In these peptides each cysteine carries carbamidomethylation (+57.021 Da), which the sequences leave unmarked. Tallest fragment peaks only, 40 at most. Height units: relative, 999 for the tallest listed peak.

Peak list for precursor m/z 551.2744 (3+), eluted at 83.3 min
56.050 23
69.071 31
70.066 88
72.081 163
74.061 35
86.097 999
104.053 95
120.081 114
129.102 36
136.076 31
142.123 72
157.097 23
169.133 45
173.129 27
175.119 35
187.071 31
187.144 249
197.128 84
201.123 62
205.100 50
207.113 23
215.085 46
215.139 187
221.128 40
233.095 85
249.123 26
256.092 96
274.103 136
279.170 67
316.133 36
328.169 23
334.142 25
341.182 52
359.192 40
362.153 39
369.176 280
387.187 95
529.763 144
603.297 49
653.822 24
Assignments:
  175.119 y1 +R
  529.763 y8(2+)
  603.297 y9(2+) +F
  653.822 y10(2+) +T
  215.139 b2 +IT
  197.128 b2-H2O
  328.169 b3-H2O
  187.144 a2
  205.100 int. TM-CO
  215.085 int. TM-H2O
  221.128 int. TF-CO
  233.095 int. TM
  249.123 int. TF
  316.133 int. TMT-H2O
  334.142 int. TMT
  70.066 immonium P
  72.081 immonium V
  74.061 immonium T
  86.097 immonium L/I
  104.053 immonium M
  120.081 immonium F
  136.076 immonium Y
Possible identities:
  ITMTFPVLNHCYR (prob. 90%)
Modifications: only the fixed ones; Theoretical neutral mass: 1650.8011 Da; Precursor mass error: +0.2 ppm; Share of listed intensity explained: 69%; Cleavages seen: 5 of 12; Source protein: 6-phosphogluconolactonase (CNAG_01216, J9VKE5); Neutral mass: 1650.801 Da; Residues whose order the peaks leave open: I1-T2, P6-Y12

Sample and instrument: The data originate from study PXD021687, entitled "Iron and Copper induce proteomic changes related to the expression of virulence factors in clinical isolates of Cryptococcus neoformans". The sample material stems from Cryptococcus neoformans VNI. Conditions of this sample: strain: clinical isolate 2807 (VNI); material: cytoplasmic protein extract of yeast cells; medium: minimal medium. Protein digestion was performed with trypsin. Instrument = Q Exactive HF.